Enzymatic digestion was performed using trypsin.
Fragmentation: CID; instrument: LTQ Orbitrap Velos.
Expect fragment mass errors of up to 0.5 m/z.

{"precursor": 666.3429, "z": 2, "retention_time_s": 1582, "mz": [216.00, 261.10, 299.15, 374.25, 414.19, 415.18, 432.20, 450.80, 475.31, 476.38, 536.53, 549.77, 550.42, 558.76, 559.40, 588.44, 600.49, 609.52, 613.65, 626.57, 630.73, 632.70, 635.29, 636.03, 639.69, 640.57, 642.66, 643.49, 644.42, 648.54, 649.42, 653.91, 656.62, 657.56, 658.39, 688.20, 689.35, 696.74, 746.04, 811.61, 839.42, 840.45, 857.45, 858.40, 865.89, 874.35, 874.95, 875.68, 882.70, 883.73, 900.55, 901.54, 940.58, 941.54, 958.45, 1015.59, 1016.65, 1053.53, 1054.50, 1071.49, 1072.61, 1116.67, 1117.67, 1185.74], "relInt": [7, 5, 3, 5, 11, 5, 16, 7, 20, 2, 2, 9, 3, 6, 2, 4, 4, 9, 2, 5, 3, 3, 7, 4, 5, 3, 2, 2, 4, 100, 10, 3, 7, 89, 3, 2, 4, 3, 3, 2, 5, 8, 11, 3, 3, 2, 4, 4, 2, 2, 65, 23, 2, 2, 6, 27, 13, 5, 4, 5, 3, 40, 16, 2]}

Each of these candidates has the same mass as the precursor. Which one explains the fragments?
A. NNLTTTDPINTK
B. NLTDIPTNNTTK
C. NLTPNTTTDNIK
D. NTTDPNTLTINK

Result: D, NTTDPNTLTINK. The b and y ion matches total 4 for A, 3 for B, 5 for C and 18 for D.

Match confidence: high
Peak identities: 261.10 [y2], 374.25 [y3], 475.31 [y4], 588.44 [y5], 689.35 [y6], 900.55 [y8], 450.80 [y8(2+)], 1015.59 [y9], 1116.67 [y10], 609.52 [y11(2+)], 216.00 [b2], 432.20 [b4], 857.45 [b8], 958.45 [b9], 1071.49 [b10], 1185.74 [b11], 549.77 [y10-H2O(2+)], 299.15 [b3-H2O], 414.19 [b4-H2O], 839.42 [b8-H2O], 840.45 [b8-NH3], 941.54 [b9-NH3], 1053.53 [b10-H2O], 657.56 [prec-H2O(2+)], 476.38 [y4 iso1], 858.40 [b8 iso1], 901.54 [y8 iso1], 1016.65 [y9 iso1], 1072.61 [b10 iso1], 1117.67 [y10 iso1]